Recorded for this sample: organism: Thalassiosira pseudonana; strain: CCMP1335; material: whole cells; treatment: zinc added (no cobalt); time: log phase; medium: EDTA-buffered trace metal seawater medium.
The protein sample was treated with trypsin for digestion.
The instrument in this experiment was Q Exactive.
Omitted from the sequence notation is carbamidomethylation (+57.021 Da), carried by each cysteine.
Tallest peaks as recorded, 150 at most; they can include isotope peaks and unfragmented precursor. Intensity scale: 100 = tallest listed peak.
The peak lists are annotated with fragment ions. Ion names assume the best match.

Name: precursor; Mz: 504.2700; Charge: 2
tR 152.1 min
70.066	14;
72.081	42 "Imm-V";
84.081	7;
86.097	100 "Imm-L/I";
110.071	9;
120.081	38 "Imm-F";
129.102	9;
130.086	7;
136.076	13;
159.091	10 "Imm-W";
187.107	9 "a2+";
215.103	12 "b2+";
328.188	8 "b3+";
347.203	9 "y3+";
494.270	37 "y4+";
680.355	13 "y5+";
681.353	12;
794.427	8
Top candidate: VDLWFATR
Probability correct: 98%
Modifications: none
Molecular formula: C48H70N12O12
Bond coverage: 4 of 7
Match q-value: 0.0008
Measured neutral mass: 1006.525 Da
Residues whose order the peaks leave open: V1-D2, A6-R8